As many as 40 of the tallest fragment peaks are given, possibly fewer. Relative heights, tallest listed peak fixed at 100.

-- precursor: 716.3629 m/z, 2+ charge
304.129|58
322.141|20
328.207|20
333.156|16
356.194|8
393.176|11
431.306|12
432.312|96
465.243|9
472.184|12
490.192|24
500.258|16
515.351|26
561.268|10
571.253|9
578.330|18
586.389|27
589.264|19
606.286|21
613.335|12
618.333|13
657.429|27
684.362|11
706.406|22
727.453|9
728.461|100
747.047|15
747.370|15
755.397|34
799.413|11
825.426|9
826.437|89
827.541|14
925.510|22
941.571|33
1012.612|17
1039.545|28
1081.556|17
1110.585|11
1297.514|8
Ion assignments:
* 432.31 = y4
* 613.34 = y5
* 684.36 = y6
* 755.40 = y7
* 826.44 = y8
* 925.51 = y9
* 1039.55 = y10
* 1110.59 = y11
* 322.14 = b3
* 393.18 = b4
* 606.29 = b6
* 515.35 = y5-H3PO4
* 586.39 = y6-H3PO4
* 657.43 = y7-H3PO4
* 728.46 = y8-H3PO4
* 827.54 = y9-H3PO4
* 941.57 = y10-H3PO4
* 1012.61 = y11-H3PO4
* 304.13 = b3-H2O
* 490.19 = b5-NH3
* 589.26 = b6-NH3
* 333.16 = internal-FAN
* 356.19 = internal-ANVA
Best hit: SSFANVAAAT(+79.97)PAIK(+4.03)
Assignment confidence: firm
PTMs: phosphorylation on T10 and a SILAC label on K14
Chemical formula: C60H95[2H]4N16O22P
Precursor error: +0.3 ppm
Matched intensity: 76%
Bonds covered: 8 of 13
From protein: Death-inducer obliterator 1 (DIDO1, Q9BTC0)
Location: 571-584

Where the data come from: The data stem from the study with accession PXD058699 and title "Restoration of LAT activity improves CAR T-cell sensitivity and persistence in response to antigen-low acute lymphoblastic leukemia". The biological material was derived from Homo sapiens. Peptides were produced with trypsin as the protease. Source instrument: Q Exactive HF-X. Multiply charged fragments may be listed at their singly charged m/z, since the data were charge-deconvoluted.